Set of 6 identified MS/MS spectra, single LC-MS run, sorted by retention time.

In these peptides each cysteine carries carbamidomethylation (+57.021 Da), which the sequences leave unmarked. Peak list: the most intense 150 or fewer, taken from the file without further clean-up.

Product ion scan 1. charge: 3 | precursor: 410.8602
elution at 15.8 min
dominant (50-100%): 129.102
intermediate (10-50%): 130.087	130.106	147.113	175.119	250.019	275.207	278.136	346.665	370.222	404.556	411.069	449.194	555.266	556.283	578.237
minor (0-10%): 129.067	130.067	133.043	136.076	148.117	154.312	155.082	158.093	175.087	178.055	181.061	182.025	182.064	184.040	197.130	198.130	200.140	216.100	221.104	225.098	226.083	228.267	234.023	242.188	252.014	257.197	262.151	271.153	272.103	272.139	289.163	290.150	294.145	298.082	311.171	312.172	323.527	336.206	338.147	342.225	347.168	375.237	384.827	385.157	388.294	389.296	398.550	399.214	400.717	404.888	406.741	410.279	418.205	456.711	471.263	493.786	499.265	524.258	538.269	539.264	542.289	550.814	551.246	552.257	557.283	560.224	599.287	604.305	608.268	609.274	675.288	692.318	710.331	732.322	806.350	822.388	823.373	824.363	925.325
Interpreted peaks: 133.043 = C(cam) immonium, 158.093 = y1-NH3, 175.119 = y1, 225.098 = y3^2+, 271.153 = b2, 272.139 = y2-NH3, 289.163 = y2, 338.147 = y5^2+, 342.225 = a3, 370.222 = b3, 449.194 = y3, 499.265 = b4, 538.269 = b5-H2O, 539.264 = b5-NH3, 556.283 = b5, 557.283 = b5 isotope, 560.224 = y4-H2O, 578.237 = y4, 675.288 = y5, 732.322 = y6
Possible identities:
1. RNVEGPECNR (confidence 99%)
Mods: only the fixed ones
Chemical formula: C47H79N19O18S
Precursor error: +1.3 ppm
Explained intensity: 19%
Cleavages seen: 8 of 9

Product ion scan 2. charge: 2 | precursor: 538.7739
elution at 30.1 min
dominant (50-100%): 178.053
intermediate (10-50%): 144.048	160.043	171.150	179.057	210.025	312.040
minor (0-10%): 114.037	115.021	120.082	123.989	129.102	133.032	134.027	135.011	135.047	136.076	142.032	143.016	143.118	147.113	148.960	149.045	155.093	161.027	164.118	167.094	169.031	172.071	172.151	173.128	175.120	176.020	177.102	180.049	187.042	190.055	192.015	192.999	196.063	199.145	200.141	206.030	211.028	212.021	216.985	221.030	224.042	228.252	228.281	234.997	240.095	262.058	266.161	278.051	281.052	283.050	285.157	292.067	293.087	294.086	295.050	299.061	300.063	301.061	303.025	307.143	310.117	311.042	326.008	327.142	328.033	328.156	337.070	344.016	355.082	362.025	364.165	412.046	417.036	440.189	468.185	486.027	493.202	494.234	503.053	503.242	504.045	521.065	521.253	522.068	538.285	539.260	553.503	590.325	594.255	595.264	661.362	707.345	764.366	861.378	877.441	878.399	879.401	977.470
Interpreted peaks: 129.102 = y1-H2O, 147.113 = y1, 171.150 = a2, 172.151 = a2 isotope, 199.145 = b2, 307.143 = y2, 364.165 = y3, 493.202 = y4, 594.255 = y5, 595.264 = y5 isotope, 707.345 = y6, 764.366 = y7, 861.378 = y8-NH3, 878.399 = y8, 879.401 = y8 isotope, 977.470 = y9
Possible identities:
1. VVNGITEGCK (confidence 90%)
Mods: only the fixed ones
Chemical formula: C44H77N13O16S
Precursor error: +0.0 ppm
Explained intensity: 12%
Cleavages seen: 9 of 9

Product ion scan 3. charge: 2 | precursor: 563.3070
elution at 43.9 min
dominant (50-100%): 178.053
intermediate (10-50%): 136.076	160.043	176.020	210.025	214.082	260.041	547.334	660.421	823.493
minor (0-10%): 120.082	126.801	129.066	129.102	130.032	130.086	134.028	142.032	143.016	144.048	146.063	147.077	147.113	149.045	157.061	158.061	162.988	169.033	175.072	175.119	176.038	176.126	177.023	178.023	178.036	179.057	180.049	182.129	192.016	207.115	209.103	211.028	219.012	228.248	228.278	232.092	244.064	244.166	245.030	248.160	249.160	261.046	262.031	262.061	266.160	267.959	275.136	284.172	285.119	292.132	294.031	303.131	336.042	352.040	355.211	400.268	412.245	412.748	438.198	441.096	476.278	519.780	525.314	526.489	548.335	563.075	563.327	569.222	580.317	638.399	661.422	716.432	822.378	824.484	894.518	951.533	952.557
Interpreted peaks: 120.082 = F immonium, 129.102 = y1-H2O, 130.086 = y1-NH3, 136.076 = Y immonium, 147.077 = a2, 147.113 = y1, 157.061 = b2-H2O, 175.072 = b2, 214.082 = b3-H2O, 232.092 = b3, 244.166 = y2, 275.136 = a4, 285.119 = b4-H2O, 292.132 = int GAY, 303.131 = b4, 400.268 = y3, 412.245 = y6^2+, 412.748 = y6^2+ isotope, 476.278 = y8^2+, 519.780 = y9^2+, 547.334 = y4, 548.335 = y4 isotope, 660.421 = y5, 661.422 = y5 isotope, 823.493 = y6, 894.518 = y7, 951.533 = y8
Possible identities:
1. SSGAYIFRPK (confidence 99%)
Mods: none
Chemical formula: C52H80N14O14
Precursor error: +1.4 ppm
Explained intensity: 28%
Cleavages seen: 9 of 9

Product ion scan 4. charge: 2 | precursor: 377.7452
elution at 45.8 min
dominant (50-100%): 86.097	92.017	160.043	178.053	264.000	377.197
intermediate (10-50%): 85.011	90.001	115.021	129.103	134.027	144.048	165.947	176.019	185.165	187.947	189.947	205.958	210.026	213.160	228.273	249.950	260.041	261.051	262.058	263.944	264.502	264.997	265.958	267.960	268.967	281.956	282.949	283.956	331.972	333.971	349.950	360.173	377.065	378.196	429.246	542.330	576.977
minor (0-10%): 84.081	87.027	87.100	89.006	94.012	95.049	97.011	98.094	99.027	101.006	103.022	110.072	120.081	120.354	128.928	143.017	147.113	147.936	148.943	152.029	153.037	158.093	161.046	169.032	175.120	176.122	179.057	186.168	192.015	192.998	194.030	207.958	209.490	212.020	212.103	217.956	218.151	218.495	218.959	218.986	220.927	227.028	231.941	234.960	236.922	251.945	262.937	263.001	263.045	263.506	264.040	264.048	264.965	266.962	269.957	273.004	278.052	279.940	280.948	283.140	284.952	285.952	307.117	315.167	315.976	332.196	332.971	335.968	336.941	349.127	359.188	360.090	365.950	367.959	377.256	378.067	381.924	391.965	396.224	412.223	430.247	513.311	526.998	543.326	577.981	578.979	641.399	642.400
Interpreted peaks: 84.081 = K-NH3 immonium, 86.097 = L/I immonium, 87.100 = L/I immonium isotope, 129.103 = y1-H2O, 147.113 = y1, 185.165 = a2, 186.168 = a2 isotope, 213.160 = b2, 218.151 = y2, 315.167 = y3-NH3, 332.196 = y3, 412.223 = y4-NH3, 429.246 = y4, 430.247 = y4 isotope, 542.330 = y5, 641.399 = y6, 642.400 = y6 isotope
Possible identities:
1. IVLPNAK (confidence 99%)
Mods: none
Chemical formula: C35H63N9O9
Precursor error: +1.3 ppm
Explained intensity: 18%
Cleavages seen: 6 of 6

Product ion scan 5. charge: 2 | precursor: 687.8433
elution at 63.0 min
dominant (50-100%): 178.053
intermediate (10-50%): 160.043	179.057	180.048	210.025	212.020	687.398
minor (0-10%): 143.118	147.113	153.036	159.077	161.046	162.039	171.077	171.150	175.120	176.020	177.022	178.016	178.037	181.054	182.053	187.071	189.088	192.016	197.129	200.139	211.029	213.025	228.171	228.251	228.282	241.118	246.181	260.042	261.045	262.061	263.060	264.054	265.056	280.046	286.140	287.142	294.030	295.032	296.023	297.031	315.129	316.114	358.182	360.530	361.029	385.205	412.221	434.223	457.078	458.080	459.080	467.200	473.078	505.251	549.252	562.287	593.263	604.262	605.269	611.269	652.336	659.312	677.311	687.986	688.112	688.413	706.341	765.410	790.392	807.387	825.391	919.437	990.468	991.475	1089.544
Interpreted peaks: 147.113 = y1, 159.077 = a2, 187.071 = b2, 286.140 = b3, 287.142 = b3 isotope, 385.205 = b4, 434.223 = y4, 549.252 = y5, 677.311 = y6, 790.392 = y7, 919.437 = y8, 990.468 = y9, 991.475 = y9 isotope, 1089.544 = y10
Possible identities:
1. DAVVAEIQDTADK (confidence 99%)
Mods: none
Chemical formula: C57H95N15O24
Precursor error: +3.3 ppm
Explained intensity: 14%
Cleavages seen: 9 of 12

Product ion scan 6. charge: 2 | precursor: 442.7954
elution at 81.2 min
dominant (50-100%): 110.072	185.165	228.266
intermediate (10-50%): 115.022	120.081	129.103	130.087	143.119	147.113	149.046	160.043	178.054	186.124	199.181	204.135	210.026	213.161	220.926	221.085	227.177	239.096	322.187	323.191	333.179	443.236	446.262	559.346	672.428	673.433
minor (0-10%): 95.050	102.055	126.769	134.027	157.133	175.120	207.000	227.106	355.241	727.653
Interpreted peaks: 102.055 = E immonium, 129.103 = y1-H2O, 130.087 = y1-NH3, 147.113 = y1, 185.165 = a2, 186.124 = y2-H2O, 204.135 = y2, 213.161 = b2, 333.179 = y3, 446.262 = y4, 559.346 = y5, 672.428 = y6, 673.433 = y6 isotope
Possible identities:
1. VILLLEGK (confidence 99%)
Mods: none
Chemical formula: C42H77N9O11
Precursor error: +2.3 ppm
Explained intensity: 43%
Cleavages seen: 6 of 7

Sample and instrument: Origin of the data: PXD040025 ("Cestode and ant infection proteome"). Organism of origin: Temnothorax nylanderi. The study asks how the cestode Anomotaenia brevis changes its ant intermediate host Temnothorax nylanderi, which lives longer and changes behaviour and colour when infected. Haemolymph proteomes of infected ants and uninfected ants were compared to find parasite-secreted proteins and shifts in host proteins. The protease used was trypsin. Note that the data were acquired on Q Exactive HF with HCD fragmentation.